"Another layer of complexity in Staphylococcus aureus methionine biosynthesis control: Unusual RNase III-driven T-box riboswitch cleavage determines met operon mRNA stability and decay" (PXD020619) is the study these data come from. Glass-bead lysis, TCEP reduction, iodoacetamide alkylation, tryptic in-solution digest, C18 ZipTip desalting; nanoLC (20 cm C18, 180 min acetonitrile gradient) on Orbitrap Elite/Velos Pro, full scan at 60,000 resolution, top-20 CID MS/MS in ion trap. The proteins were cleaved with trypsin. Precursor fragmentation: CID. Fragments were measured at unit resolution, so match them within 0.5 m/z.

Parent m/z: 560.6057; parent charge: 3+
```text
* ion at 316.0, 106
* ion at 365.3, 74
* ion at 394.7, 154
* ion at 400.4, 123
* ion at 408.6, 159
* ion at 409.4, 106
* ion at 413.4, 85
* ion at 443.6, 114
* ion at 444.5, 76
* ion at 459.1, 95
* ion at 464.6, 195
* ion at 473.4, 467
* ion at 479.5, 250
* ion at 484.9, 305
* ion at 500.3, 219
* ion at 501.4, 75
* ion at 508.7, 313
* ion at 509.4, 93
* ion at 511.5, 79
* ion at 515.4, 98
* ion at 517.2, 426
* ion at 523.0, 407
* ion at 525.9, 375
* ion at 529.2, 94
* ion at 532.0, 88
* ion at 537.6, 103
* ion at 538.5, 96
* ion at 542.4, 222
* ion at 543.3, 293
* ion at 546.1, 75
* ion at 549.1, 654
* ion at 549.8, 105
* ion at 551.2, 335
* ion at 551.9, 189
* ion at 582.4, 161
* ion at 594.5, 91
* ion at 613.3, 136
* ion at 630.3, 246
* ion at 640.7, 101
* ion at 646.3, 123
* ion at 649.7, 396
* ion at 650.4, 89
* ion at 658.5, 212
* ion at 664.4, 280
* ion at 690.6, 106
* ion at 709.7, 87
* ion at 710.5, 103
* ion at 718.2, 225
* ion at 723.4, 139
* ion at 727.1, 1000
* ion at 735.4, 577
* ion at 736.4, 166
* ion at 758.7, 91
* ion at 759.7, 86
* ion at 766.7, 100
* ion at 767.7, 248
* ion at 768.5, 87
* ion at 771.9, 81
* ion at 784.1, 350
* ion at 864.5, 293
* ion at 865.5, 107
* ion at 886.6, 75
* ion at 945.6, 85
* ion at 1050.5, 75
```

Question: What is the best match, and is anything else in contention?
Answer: INHQHWEAFQQNK
Probability: 99%
Other candidates: none found

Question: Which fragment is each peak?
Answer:
- y4, 517.2
- y5, 664.4
- y6, 735.4
- y7, 864.5
- y8, 1050.5
- y8^2, 525.9
- y9^2, 594.5
- y10^2, 658.5
- y11^2, 727.1
- y11^3, 484.9
- y12^2, 784.1
- y12^3, 523.0
- b3, 365.3
- b5, 630.3
- b6^2, 408.6
- b7^2, 473.4
- b8^2, 508.7
- b9^2, 582.4
- b11^2, 710.5
- b12^2, 767.7
- b5-17, 613.3
- b5^2 or b7^3, 316.0
- b10^2 or y5-18, 646.3
- y6 13C, 736.4
- y7 13C, 865.5

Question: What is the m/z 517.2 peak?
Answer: The peak at m/z 517.2 is y4: the last 4 residues (QQNK), charge 1+.

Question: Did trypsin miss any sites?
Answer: No missed cleavages.

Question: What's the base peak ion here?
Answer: The peak at m/z 727.1 is assigned to y11^2, which represents the last 11 residues (HQHWEAFQQNK), charge 2+.

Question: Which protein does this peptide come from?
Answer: Uncharacterized protein (NWMN_1085, A0A0H3K863), residues 50 to 62.